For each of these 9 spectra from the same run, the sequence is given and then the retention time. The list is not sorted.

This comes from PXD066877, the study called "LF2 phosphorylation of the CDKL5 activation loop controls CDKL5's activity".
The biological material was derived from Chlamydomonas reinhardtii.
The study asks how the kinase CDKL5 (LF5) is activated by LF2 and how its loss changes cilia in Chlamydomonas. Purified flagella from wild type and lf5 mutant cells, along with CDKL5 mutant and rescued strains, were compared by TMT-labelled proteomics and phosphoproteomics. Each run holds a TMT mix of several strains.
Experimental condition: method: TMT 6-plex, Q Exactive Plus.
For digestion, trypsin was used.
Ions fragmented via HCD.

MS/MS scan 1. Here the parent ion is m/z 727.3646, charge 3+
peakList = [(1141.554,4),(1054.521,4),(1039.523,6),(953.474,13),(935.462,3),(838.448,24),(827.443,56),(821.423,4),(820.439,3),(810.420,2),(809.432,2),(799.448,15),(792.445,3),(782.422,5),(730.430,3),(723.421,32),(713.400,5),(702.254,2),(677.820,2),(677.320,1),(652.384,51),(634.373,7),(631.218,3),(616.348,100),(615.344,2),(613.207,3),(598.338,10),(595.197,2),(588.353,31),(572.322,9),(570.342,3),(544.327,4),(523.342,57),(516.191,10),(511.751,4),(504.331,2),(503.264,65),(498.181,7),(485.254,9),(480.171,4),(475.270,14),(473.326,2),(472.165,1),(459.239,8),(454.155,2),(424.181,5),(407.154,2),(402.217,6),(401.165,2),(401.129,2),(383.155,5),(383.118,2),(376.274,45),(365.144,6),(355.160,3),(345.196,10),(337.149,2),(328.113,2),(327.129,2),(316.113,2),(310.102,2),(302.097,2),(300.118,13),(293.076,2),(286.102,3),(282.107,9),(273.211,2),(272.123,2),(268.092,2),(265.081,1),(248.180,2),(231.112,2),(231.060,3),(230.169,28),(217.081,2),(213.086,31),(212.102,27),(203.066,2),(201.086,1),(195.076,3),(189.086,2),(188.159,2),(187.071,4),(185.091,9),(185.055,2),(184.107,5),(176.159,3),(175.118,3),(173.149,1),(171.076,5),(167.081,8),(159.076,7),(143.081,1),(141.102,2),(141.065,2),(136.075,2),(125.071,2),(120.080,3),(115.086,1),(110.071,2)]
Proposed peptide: (tmt)-DGTLPNPDSTDN(deam)AEFK(tmt) - 0.99
Explained peaks: 120.080 is imm F, 141.065 is int GT-18, 159.076 is int GT, 171.076 is int ST-18, 184.107 is int PN-28, 185.055 is int DS-18, 185.091 is int PD-28, 187.071 is int N(deam)A, 189.086 is int ST, 201.086 is int AE, 203.066 is int DS, 212.102 is int PN, 213.086 is int PD, 217.081 is int TD, 230.169 is intact tag, 231.060 is int DN(deam), 282.107 is int PDS-18, 300.118 is int PDS, 302.097 is int DN(deam)A, 316.113 is int N(deam)AE, 327.129 is int NPD, 345.196 is b1, 376.274 is y1, 401.165 is int PDST, 402.217 is b2, 424.181 is int PNPD, 475.270 is a3, 485.254 is b3-18, 503.264 is b3, 516.191 is int PDSTD, 523.342 is y2, 588.353 is a4, 598.338 is b4-18, 616.348 is b4, 631.218 is int PDSTDN(deam), 634.373 is y3-18, 652.384 is y3, 677.320 is y10^2, 677.820 is y10^2 M+1, 713.400 is b5, 723.421 is y4, 799.448 is a6, 809.432 is b6-18, 810.420 is b6-17, 820.439 is y5-18, 821.423 is y5-17, 827.443 is b6, 838.448 is y5, 935.462 is y6-18, 953.474 is y6, 1039.523 is b8, 1054.521 is y7, 1141.554 is y8
RT (min): 228.4

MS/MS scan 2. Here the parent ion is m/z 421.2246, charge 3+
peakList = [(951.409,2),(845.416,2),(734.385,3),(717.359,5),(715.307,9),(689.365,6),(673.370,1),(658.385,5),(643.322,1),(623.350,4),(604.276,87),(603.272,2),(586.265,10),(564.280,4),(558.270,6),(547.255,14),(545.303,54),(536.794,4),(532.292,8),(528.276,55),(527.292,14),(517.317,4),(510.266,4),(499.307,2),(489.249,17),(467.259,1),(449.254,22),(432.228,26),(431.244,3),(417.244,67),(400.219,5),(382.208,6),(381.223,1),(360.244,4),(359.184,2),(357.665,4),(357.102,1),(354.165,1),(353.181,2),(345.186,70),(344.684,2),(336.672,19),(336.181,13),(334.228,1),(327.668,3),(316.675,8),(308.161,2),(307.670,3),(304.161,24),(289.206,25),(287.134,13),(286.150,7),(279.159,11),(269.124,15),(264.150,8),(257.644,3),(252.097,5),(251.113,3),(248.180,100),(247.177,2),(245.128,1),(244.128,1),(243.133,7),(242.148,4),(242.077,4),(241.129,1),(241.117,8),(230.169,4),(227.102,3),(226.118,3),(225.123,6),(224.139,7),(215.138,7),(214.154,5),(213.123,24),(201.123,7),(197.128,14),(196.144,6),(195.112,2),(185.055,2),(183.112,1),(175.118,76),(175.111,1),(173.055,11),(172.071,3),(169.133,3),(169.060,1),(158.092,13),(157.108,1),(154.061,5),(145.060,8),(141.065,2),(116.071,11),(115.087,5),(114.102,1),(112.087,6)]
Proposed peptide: (tmt)-GDSDLQLER - 0.99
Explained peaks: 112.087 is imm R-17, 157.108 is y1-18, 158.092 is y1-17, 175.118 is y1, 214.154 is int LQ-28, 215.138 is int LE-28, 225.123 is int LE-18, 230.169 is intact tag, 242.148 is int LQ, 243.133 is int LE, 264.150 is y4-18^2, 286.150 is y2-18, 287.134 is y2-17, 304.161 is y2, 400.219 is y3-17, 417.244 is y3, 489.249 is b3, 527.292 is y4-18, 528.276 is y4-17, 545.303 is y4, 586.265 is b4-18, 604.276 is b4, 658.385 is y5, 689.365 is a5, 717.359 is b5, 845.416 is b6
RT (min): 157.8

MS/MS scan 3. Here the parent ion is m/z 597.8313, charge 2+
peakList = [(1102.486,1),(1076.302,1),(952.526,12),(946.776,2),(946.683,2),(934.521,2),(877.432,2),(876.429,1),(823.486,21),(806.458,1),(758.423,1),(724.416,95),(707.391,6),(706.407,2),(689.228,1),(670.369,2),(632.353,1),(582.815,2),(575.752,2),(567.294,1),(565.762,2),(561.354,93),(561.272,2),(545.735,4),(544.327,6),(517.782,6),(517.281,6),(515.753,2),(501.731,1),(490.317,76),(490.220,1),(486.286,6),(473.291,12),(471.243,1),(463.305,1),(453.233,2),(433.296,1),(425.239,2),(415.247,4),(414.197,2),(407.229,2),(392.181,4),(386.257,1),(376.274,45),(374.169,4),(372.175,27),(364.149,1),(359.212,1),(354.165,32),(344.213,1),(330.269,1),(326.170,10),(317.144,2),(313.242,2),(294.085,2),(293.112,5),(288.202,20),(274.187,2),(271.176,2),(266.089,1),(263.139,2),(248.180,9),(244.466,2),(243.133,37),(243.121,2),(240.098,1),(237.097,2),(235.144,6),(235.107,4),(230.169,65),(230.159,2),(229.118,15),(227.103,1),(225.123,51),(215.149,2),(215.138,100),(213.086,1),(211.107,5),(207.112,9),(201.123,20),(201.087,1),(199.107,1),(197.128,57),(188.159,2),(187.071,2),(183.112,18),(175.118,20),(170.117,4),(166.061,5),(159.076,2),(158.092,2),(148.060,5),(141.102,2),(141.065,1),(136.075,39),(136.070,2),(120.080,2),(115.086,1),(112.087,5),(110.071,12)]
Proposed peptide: EIEVYANK(tmt) - 0.99
Explained peaks: 136.075 is imm Y, 201.123 is int EV-28, 207.112 is int YA-28, 211.107 is int EV-18, 215.138 is a2, 225.123 is b2-18, 229.118 is int EV, 230.169 is intact tag, 235.107 is int YA, 235.144 is int VY-28, 243.133 is b2, 263.139 is int VY, 354.165 is b3-18, 372.175 is b3, 374.169 is int EVY-18, 376.274 is y1, 392.181 is int EVY, 453.233 is b4-18, 471.243 is b4, 473.291 is y2-17, 490.317 is y2, 544.327 is y3-17, 561.354 is y3, 706.407 is y4-18, 707.391 is y4-17, 724.416 is y4, 806.458 is y5-17, 823.486 is y5, 934.521 is y6-18, 952.526 is y6
RT (min): 186.8

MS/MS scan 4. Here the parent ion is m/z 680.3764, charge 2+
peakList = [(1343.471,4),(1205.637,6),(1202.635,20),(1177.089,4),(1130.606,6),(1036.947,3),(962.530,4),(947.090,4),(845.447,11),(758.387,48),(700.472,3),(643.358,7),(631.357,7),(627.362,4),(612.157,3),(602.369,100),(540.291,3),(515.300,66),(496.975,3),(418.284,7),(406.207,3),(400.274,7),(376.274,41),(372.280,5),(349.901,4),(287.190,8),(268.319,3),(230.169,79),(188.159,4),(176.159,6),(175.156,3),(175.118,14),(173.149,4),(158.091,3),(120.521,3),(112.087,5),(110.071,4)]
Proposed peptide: (tmt)-GLN(deam)QDPEK(tmt) - 0.90
Explained peaks: 230.169 is intact tag, 287.190 is b1, 372.280 is a2, 376.274 is y1, 400.274 is b2, 515.300 is b3, 602.369 is y3, 643.358 is b4, 758.387 is b5, 845.447 is y5
RT (min): 177.4

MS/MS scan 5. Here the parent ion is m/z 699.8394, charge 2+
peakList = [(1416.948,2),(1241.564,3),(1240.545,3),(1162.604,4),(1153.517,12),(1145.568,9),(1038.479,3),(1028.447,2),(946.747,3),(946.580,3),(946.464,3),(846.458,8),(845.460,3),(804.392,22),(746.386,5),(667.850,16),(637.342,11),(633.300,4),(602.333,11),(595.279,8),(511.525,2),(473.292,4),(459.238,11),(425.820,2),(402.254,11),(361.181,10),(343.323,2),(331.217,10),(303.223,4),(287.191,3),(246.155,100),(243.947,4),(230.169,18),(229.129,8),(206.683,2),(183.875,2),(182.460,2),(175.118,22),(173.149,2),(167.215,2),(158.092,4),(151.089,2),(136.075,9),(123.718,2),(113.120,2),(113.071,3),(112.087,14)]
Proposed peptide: (tmt)-TAAESDYAN(deam)AR - 0.99
Explained peaks: 112.087 is imm R-17, 136.075 is imm Y, 158.092 is y1-17, 175.118 is y1, 229.129 is y2-17, 230.169 is intact tag, 246.155 is y2, 303.223 is a1, 331.217 is b1, 361.181 is y3, 402.254 is b2, 473.292 is b3, 595.279 is y5, 602.333 is b4, 804.392 is b6, 1153.517 is b9
RT (min): 137.5

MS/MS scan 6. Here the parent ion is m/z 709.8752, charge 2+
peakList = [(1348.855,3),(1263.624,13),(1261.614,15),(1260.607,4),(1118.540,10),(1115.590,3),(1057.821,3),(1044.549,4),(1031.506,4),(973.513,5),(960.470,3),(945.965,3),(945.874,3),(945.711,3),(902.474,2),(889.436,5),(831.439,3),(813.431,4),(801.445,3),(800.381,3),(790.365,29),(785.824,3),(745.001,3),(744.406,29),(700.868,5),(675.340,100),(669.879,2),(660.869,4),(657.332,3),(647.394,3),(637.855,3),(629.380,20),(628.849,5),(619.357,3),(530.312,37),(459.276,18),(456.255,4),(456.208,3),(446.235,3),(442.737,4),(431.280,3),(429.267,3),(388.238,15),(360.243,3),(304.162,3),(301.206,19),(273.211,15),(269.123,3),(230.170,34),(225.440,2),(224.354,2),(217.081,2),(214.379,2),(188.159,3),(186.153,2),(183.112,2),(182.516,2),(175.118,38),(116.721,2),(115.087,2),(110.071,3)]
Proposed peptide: (tmt)-ASAAVN(deam)SAAAAER - 0.99
Explained peaks: 175.118 is y1, 230.170 is intact tag, 273.211 is a1, 301.206 is b1, 304.162 is y2, 360.243 is a2, 388.238 is b2, 431.280 is a3, 446.235 is y4, 459.276 is b3, 530.312 is b4, 629.380 is b5, 657.332 is y7-18, 675.340 is y7, 700.868 is p-18^2, 744.406 is b6, 790.365 is y8, 813.431 is b7-18, 831.439 is b7, 889.436 is y9, 902.474 is b8, 960.470 is y10, 973.513 is b9, 1031.506 is y11, 1044.549 is b10, 1115.590 is b11, 1118.540 is y12
RT (min): 139.4

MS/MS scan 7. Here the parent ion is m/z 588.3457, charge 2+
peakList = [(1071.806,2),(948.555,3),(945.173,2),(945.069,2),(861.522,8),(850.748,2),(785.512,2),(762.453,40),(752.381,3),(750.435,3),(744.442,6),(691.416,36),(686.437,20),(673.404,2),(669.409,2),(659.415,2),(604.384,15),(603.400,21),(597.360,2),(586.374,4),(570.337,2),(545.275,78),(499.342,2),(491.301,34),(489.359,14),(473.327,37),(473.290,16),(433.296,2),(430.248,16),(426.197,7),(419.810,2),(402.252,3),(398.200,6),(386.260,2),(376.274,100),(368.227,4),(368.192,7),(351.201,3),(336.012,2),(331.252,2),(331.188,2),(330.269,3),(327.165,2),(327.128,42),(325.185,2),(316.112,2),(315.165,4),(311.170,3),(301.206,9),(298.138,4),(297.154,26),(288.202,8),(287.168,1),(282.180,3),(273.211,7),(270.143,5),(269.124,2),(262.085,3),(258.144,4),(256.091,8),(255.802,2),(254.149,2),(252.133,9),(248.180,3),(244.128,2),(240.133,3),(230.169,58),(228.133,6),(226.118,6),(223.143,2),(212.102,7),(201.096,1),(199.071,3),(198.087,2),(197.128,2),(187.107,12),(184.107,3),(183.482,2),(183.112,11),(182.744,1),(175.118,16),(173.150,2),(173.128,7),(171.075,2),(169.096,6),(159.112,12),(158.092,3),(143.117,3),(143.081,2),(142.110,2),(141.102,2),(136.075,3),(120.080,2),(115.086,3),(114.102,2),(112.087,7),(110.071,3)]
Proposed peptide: AGVSVASLDK(tmt) - 0.99
Explained peaks: 226.118 is int GVS-18, 228.133 is b3, 230.169 is intact tag, 240.133 is int SVA-18, 244.128 is int GVS, 258.144 is int SVA, 287.168 is a4, 297.154 is b4-18, 315.165 is b4, 376.274 is y1, 473.290 is y2-18, 491.301 is y2, 586.374 is y3-18, 604.384 is y3, 673.404 is y4-18, 691.416 is y4, 744.442 is y5-18, 762.453 is y5, 861.522 is y6, 948.555 is y7
RT (min): 209.0

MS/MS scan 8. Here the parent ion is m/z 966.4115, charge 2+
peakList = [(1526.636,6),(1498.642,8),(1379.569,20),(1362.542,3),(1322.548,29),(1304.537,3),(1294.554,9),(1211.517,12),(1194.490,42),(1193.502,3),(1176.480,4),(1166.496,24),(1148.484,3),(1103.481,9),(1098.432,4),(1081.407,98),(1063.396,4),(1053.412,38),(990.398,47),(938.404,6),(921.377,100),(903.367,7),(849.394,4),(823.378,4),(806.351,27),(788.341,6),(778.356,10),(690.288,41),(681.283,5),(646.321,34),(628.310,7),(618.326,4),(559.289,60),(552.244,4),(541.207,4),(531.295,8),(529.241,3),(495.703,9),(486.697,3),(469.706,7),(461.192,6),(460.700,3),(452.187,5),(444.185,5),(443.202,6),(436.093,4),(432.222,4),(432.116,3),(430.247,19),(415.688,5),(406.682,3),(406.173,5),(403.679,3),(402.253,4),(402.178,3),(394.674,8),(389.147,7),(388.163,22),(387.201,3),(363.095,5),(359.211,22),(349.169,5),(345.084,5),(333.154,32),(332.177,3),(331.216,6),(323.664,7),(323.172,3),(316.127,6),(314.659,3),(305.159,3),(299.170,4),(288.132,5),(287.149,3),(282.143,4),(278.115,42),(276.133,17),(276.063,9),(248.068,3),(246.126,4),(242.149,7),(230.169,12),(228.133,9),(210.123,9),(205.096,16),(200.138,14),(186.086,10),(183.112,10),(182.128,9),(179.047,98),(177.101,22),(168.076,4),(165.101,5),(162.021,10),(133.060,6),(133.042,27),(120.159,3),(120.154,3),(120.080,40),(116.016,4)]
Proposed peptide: (tmt)-EAESC(cam)DC(cam)LQGFQVC(cam) - 0.99
Explained peaks: 120.080 is imm F, 133.042 is imm C(cam), 177.101 is int GF-28, 179.047 is y1, 186.086 is int QG, 200.138 is int QV-28, 205.096 is int GF, 228.133 is int QV, 230.169 is intact tag, 242.149 is int LQ, 248.068 is int SC(cam), 276.063 is int C(cam)D, 276.133 is int FQ, 278.115 is y2, 299.170 is int LQG, 331.216 is a1, 333.154 is int QGF, 345.084 is int SC(cam)D-18, 359.211 is b1, 363.095 is int SC(cam)D, 388.163 is y3-18, 389.147 is y3-17, 402.178 is int C(cam)LQ, 402.253 is a2, 406.173 is y3, 430.247 is b2, 432.222 is int GFQV, 436.093 is int C(cam)DC(cam), 531.295 is a3, 559.289 is b3, 618.326 is a4, 628.310 is b4-18, 646.321 is b4, 778.356 is a5, 788.341 is b5-18, 806.351 is b5, 903.367 is b6-18, 921.377 is b6, 1053.412 is a7, 1063.396 is b7-18, 1081.407 is b7, 1166.496 is a8, 1176.480 is b8-18, 1194.490 is b8, 1294.554 is a9, 1304.537 is b9-18, 1322.548 is b9, 1362.542 is b10-17, 1379.569 is b10, 1498.642 is a11, 1526.636 is b11
RT (min): 232.3

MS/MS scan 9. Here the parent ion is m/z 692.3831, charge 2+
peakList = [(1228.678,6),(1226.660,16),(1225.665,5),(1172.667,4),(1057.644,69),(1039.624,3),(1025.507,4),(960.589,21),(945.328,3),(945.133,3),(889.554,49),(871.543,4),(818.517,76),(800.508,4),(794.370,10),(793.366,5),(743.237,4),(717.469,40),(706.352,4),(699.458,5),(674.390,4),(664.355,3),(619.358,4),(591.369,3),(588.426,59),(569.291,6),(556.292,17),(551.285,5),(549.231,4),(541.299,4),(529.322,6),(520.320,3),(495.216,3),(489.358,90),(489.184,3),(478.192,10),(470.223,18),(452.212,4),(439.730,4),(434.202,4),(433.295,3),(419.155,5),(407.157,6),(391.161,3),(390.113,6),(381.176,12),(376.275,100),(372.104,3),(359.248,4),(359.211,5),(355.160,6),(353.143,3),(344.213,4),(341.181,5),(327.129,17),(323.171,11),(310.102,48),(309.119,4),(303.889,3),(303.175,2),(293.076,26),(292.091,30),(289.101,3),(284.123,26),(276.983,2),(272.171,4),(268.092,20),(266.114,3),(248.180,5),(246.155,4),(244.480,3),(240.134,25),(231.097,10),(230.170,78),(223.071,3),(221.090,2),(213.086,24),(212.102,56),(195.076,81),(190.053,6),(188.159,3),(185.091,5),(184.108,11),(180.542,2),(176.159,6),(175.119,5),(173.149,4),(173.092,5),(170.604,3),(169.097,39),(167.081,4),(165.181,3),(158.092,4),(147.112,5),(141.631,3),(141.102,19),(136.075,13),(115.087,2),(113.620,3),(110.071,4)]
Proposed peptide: NPDPAATEVLK(tmt) - 0.90
Explained peaks: 141.102 is int PA-28, 169.097 is int PA, 173.092 is int AT, 184.108 is a2, 185.091 is int PD-28, 195.076 is b2-17, 212.102 is b2, 213.086 is int PD, 230.170 is intact tag, 231.097 is int TE, 240.134 is int PAA, 284.123 is int DPA, 309.119 is b3-18, 310.102 is b3-17, 327.129 is b3, 341.181 is int PAAT, 355.160 is int DPAA, 359.248 is y1-17, 376.275 is y1, 381.176 is int PDPA, 407.157 is b4-17, 452.212 is int PDPAA, 470.223 is int PAATE, 478.192 is b5-17, 489.358 is y2, 495.216 is b5, 520.320 is y8-18^2, 529.322 is y8^2, 549.231 is b6-17, 569.291 is int PAATEV, 588.426 is y3, 699.458 is y4-18, 717.469 is y4, 800.508 is y5-18, 818.517 is y5, 871.543 is y6-18, 889.554 is y6, 960.589 is y7, 1039.624 is y8-18, 1057.644 is y8, 1172.667 is y9
RT (min): 205.5